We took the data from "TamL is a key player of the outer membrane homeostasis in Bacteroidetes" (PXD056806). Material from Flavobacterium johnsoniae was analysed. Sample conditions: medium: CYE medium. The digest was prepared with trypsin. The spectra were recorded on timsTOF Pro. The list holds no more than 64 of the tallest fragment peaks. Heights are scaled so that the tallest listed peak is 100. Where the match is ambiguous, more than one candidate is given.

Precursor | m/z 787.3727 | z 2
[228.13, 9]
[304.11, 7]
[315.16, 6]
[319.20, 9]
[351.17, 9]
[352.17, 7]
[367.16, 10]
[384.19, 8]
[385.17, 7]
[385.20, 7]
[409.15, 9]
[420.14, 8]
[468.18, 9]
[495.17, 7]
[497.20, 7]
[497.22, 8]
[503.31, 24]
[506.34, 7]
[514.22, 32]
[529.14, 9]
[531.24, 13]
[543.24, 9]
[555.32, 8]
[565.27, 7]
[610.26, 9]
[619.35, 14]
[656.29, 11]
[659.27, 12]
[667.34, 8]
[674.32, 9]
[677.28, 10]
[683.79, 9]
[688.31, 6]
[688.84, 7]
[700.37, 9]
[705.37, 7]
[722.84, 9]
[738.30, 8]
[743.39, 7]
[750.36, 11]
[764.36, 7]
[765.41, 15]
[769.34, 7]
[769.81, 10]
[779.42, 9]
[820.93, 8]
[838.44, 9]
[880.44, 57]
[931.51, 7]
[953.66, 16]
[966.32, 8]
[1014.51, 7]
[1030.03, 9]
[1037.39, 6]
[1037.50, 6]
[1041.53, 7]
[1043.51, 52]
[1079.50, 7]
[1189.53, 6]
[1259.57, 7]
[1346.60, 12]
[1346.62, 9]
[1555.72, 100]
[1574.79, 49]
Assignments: 228.13 (b2), 304.11 (SSE internal), 315.16 (b3), 319.20 (y3), 384.19 (b4-H2O), 385.17 (b4-NH3), 495.17 (SEYD internal), 503.31 (y5), 514.22 (b5-NH3), 531.24 (b5), 677.28 (b6-NH3), 765.41 (y7), 880.44 (y8), 1043.51 (y9), 1259.57 (y11), 1346.60 (y12)
Proposed peptide: QVSSEYDFDIAATK
Confidence: 0.99
Not ruled out: none in contention
Mass error: +0.1 ppm | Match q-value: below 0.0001 | Precursor neutral mass: 1572.731 Da | Stretches of unproven order: Q1-V2, S4-E5, F8-D9, I10-A11, A12-K14